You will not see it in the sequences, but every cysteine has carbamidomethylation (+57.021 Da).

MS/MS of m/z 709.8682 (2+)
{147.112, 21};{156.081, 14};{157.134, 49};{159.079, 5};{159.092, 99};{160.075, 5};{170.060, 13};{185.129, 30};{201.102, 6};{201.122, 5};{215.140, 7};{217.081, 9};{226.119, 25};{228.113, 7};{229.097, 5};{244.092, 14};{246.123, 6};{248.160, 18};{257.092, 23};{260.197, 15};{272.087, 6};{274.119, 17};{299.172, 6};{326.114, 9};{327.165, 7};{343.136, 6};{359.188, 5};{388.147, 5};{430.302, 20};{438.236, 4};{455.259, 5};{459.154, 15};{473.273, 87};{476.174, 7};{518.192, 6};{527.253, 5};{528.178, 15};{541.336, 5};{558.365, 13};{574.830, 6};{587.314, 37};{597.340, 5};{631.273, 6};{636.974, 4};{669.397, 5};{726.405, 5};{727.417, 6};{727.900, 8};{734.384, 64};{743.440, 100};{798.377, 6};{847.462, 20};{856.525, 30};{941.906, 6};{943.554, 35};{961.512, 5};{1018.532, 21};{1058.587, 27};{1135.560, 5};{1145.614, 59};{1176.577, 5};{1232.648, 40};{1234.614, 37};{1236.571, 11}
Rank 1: WSSDSLGQQGLLK
How sure: confident
Other possibilities: none
Modified residues: none | Molecular formula: C62H99N17O21 | Precursor error: +1.2 ppm | Share of listed intensity explained: 44% | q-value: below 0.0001 | Species: Bdellovibrio bacteriovorus | Precursor neutral mass: 1417.722 Da
Interpreted peaks: y_1 (147.112) | imm. W (159.092) | internal SL (201.122) | a_2 (246.123) | y_2 (260.197) | b_2 (274.119) | internal LGQ (299.172) | b_3-H2O (343.136) | y_4 (430.302) | b_4 (476.174) | y_5-NH3 (541.336) | y_5 (558.365) | y_6-NH3 (669.397) | y_7 (743.440) | y_8 (856.525) | y_9 (943.554) | y_10 (1058.587) | y_11 (1145.614) | y_12 (1232.648)

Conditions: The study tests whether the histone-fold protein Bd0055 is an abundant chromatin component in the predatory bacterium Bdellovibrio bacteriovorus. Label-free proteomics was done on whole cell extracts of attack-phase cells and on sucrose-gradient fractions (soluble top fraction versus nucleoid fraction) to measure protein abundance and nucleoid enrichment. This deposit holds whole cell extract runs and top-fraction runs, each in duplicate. The sample: organism: Bdellovibrio bacteriovorus; material: cells; extract: whole cell extract; method: Q Exactive, HCD, 120 min gradient. Protein digestion was performed with trypsin. The peptide ions were fragmented by HCD.